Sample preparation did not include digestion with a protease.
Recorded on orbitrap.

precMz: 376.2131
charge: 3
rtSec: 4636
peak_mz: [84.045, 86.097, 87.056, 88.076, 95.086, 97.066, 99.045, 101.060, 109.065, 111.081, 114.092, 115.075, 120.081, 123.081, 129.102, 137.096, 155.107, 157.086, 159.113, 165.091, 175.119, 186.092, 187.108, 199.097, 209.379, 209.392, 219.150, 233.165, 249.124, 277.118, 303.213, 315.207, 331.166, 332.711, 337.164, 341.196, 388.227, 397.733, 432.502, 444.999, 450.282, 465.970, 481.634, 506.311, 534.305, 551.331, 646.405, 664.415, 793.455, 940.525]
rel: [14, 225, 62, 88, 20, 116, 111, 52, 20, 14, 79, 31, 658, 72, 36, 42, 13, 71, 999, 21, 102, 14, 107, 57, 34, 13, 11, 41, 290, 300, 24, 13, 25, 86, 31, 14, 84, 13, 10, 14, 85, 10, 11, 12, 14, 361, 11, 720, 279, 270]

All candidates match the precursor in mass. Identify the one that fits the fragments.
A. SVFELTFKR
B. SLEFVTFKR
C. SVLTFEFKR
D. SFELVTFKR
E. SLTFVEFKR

Option A, SVFELTFKR. The matched b and y ions number 9 for A, 4 for B, 5 for C, 4 for D and 3 for E.

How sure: secure, 99%
Assignments: 84.045 = imm E-H2O; 86.097 = imm L/I; 120.081 = imm F; 159.113 = a2; 175.119 = y1; 187.108 = b2; 249.124 = TF internal; 277.118 = FE internal; 303.213 = y2; 332.711 = y5(2+); 388.227 = y6-H2O(2+); 450.282 = y3; 534.305 = y4-NH3; 551.331 = y4; 646.405 = y5-H2O; 664.415 = y5; 793.455 = y6; 940.525 = y7